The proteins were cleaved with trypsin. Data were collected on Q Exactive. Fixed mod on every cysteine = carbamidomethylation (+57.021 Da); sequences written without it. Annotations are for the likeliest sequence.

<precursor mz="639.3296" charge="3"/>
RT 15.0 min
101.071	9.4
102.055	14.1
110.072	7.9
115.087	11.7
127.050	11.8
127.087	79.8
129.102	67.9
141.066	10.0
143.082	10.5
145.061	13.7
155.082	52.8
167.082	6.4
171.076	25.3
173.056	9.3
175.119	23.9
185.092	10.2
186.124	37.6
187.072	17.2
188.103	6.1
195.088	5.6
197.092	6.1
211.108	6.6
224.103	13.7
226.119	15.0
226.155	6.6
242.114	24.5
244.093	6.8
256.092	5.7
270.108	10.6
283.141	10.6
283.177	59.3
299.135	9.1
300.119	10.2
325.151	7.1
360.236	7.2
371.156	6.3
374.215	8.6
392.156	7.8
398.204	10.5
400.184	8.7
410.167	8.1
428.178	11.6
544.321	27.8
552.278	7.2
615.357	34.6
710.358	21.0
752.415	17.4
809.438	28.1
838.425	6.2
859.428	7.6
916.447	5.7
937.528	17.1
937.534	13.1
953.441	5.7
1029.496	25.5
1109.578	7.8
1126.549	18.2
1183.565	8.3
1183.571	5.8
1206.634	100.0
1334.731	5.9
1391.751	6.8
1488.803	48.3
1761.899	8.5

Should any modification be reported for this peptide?
Modifications to report: none.

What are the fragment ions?
ion	m/z
y13	1206.634
a2	127.087
int. PGK	283.177
b2	155.082
y16	1488.803
int. GK	186.124
y7	615.357
y9	809.438
y6	544.321
b3	242.114
y1	175.119
y8	752.415
int. GE	187.072
imm E	102.055
b3-H2O	224.103
int. SG	145.061
y10	937.534
int. SG-H2O	127.050
b5	428.178
int. PGD	270.108
int. KPGD	398.204
int. PS	185.092
int. GD	173.056
b4	299.135
a5	400.184
y4	374.215
y19	1761.899
b5-H2O	410.167
imm H	110.072
y12	1109.578
int. PGKPGD	552.278
y15	1391.751
int. KP	226.155
int. PS-H2O	167.082
int. PSGE	371.156
y14	1334.731
int. GH	195.088

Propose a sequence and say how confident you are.
GPSGEPGKPGDKGHAGLAGAR [almost certain]